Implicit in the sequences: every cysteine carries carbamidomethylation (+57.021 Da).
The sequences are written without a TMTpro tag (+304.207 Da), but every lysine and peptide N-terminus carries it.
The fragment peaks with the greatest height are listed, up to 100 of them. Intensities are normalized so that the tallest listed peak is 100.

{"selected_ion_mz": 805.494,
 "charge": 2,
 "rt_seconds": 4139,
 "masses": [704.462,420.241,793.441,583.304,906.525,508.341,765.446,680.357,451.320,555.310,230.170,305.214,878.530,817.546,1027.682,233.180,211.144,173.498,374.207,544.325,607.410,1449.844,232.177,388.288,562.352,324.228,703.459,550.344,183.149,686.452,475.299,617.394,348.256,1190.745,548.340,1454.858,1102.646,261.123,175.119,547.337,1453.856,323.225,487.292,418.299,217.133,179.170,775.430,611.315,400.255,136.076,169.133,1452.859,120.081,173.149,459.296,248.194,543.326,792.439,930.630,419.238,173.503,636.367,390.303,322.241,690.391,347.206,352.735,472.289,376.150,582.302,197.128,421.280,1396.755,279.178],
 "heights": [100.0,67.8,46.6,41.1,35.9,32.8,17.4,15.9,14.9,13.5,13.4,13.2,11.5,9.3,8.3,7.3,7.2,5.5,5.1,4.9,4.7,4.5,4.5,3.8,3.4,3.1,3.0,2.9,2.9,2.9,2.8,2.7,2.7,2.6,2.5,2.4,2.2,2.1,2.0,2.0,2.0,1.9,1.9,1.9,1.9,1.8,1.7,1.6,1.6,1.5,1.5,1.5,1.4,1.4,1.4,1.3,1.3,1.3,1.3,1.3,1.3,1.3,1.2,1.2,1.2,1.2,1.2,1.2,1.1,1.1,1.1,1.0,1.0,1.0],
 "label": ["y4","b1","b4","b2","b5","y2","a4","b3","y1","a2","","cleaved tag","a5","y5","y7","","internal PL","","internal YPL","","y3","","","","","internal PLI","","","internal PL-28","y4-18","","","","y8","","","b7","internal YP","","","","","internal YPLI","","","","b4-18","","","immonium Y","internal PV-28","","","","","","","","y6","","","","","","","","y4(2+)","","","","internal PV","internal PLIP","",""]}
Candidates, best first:
#1 DYPLIPVGK	99%
Mods: only the fixed ones | Matched intensity: 82% | Cleavages seen: 8 of 8

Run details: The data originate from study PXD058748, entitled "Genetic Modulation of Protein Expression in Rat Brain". The sample was taken from Rattus norvegicus. Conditions of this sample: material: whole brain. The enzyme used for digestion was trypsin. Instrument: Orbitrap Fusion; fragmentation: HCD.